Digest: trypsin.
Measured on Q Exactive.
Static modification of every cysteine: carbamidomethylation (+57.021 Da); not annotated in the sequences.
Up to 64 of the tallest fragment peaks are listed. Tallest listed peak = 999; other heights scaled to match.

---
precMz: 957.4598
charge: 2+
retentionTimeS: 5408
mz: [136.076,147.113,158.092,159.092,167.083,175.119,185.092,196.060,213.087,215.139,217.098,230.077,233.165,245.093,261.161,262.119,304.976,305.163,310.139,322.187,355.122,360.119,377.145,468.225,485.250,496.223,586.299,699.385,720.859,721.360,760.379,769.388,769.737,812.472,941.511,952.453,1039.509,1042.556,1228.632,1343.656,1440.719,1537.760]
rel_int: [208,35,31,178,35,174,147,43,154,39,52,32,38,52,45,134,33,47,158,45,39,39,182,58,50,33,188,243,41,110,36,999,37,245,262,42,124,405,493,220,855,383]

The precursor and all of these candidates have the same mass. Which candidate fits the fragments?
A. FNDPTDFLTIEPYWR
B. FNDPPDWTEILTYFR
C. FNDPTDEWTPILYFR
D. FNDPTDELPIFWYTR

FNDPPDWTEILTYFR, labeled B. Matched b and y fragment ions: 7 for A, 16 for B, 9 for C and 7 for D.

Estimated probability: 99%
Peak assignments: 769.388 y12^2 | 1440.719 y11 | 1228.632 y9 | 1042.556 y8 | 1537.760 y12 | 941.511 y7 | 812.472 y6 | 699.385 y5 | 1343.656 y10 | 136.076 imm(Y) | 586.299 y4 | 377.145 b3 | 159.092 imm(W) | 175.119 y1 | 310.139 int(DPP) | 213.087 int(DP) | 185.092 int(DP-CO) | 262.119 b2 | 468.225 y3-NH3 | 245.093 b2-NH3 | 485.250 y3 | 305.163 y2-NH3 | 322.187 y2 | 720.859 y11^2 | 215.139 int(LT) | 360.119 b3-NH3 | 760.379 y12-H2O^2 | 230.077 int(ND) | 158.092 y1-NH3